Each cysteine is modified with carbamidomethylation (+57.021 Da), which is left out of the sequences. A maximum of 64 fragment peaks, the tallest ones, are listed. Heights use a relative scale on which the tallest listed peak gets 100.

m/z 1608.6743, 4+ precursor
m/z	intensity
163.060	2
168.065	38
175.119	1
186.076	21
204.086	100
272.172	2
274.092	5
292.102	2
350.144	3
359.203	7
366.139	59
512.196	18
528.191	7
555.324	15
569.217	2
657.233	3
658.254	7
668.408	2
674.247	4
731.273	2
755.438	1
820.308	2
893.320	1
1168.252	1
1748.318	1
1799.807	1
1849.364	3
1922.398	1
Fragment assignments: 175.12 = y1; 272.17 = y2; 359.20 = y3; 555.32 = y5; 668.41 = y6; 755.44 = y7; 168.07 = oxonium HexNAc-2H2O; 186.08 = oxonium HexNAc-H2O; 204.09 = oxonium HexNAc; 274.09 = oxonium NeuAc-H2O; 292.10 = oxonium NeuAc; 366.14 = oxonium HexHexNAc; 512.20 = oxonium HexHexNAcFuc; 528.19 = oxonium Hex2HexNAc; 657.23 = oxonium HexHexNAcNeuAc; 1849.36 = Y1(2+); 1922.40 = Y1+Fuc(2+)
First choice: DAVAFTCEPETQDATYLWWVNNQSLPVSPR carrying about 2936 Da of N-glycan of unsettled composition, taking the precursor as the M+1 isotope peak
Certainty: high
Observed mass: 6430.668 Da

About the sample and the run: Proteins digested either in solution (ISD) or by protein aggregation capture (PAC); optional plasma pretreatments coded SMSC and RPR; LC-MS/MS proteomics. Protease: trypsin. Which fragmentation method? HCD.